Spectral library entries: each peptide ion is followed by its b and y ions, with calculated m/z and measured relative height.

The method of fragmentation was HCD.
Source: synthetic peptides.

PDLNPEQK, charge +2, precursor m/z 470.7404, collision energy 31
BEGIN PEAKS
147.113[58] y1;
213.087[79] b2;
275.171[24] y2;
326.171[27] b3;
440.214[36] b4;
501.267[100] y4;
537.267[11] b5;
615.310[36] y5;
666.309[17] b6;
728.394[50] y6;
843.421[83] y7
END PEAKS

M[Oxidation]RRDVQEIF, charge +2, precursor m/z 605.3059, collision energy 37
BEGIN PEAKS
166.086[57] y1;
279.170[24] y2;
288.140[44] b4 2+;
304.144[3] b2;
337.674[22] b5 2+;
401.703[16] b6 2+;
408.213[2] y3;
460.245[3] b3;
466.224[100] b7 2+;
522.766[16] b8 2+;
531.788[85] y8 2+;
536.271[3] y4;
575.272[6] b4;
635.340[2] y5;
674.340[6] b5;
906.468[14] y7
END PEAKS

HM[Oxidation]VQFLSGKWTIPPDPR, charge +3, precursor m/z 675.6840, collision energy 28
BEGIN PEAKS
175.119[9] y1;
272.172[100] y2;
285.102[7] b2;
291.156[2] y5 2+;
512.229[2] b4;
581.304[24] y5;
659.297[6] b5;
666.332[9] b11 2+;
722.874[6] b12 2+;
772.381[8] b6;
795.436[8] y7;
859.413[3] b7;
877.440[11] b15 2+;
981.515[9] y8;
1444.741[6] b12
END PEAKS

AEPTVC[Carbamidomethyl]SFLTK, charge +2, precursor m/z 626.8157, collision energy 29
BEGIN PEAKS
147.113[2] y1;
201.087[11] b2;
248.160[4] y2;
298.176[1] y5 2+;
361.245[1] y3;
378.191[1] y6 2+;
399.187[1] b4;
427.726[1] y7 2+;
508.313[1] y4;
526.776[100] y9 2+;
595.345[4] y5;
755.376[15] y6;
854.444[16] y7;
955.492[12] y8;
1052.544[25] y9
END PEAKS

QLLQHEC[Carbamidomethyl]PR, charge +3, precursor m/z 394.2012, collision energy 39
BEGIN PEAKS
136.589[1] y2 2+;
175.119[72] y1;
242.150[6] b2;
272.172[42] y2;
349.656[34] y5 2+;
432.202[66] y3;
470.227[2] y7 2+;
561.245[100] y4;
698.304[46] y5;
826.362[5] y6
END PEAKS